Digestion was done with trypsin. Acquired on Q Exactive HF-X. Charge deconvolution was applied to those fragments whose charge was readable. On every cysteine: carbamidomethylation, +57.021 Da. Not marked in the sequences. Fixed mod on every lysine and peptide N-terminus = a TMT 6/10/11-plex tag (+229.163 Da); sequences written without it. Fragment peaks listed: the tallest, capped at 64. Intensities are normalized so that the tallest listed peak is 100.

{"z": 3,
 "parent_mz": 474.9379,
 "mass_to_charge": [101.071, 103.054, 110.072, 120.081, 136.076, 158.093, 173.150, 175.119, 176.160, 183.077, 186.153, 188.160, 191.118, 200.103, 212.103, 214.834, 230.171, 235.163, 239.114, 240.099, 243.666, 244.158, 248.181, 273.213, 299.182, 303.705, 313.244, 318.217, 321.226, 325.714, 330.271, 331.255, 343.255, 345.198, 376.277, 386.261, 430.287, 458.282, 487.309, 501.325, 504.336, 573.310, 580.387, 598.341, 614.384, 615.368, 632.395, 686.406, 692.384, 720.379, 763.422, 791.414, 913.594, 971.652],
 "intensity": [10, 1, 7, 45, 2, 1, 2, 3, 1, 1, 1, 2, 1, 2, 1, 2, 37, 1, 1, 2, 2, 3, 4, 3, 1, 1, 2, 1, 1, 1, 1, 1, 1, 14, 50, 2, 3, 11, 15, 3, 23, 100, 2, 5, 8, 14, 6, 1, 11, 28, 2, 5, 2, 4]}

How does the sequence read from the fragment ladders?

The 3+ precursor ion, m/z 474.9379, has neutral mass 1421.792 Da.

In the y series, reading runs from the C-terminus and begins at water plus a proton (19.018):
y1 376.277: +357.259 = K(+229.16)
y2 504.336: +128.059 = Q
y3 632.395: +128.059 = Q
How far from the last y ion to MH+? 790.40 = a gap (residues unknown)

b ladder (N-terminus first), start = proton (1.007):
b1 345.198: +344.191 = D with the terminal +229.16
b2 458.282: +113.084 = L/I
b3 573.310: +115.028 = D
b4 720.379: +147.069 = F
b5 791.414: +71.035 = A
Beyond the last b ion, up to the whole peptide (MH+, less water): 613.37 = a gap (residues unknown)

The peptide in the match is DLDFAQQK, at 1421.792 Da by calculation. Telling L from I takes more than these masses.

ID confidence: confident
Marked peaks: 376.277 -> y1 +K, 504.336 -> y2 +Q, 632.395 -> y3 +Q, 345.198 -> b1 +D, 458.282 -> b2 +L, 573.310 -> b3 +D, 720.379 -> b4 +F, 791.414 -> b5 +A, 487.309 -> y2-NH3, 244.158 -> y2-NH3²⁺, 614.384 -> y3-H2O, 615.368 -> y3-NH3, 686.406 -> y4-NH3, 430.287 -> a2, 692.384 -> a4, 763.422 -> a5, 200.103 -> internal AQ, 101.071 -> immonium Q, 120.081 -> immonium F, 230.171 -> intact tag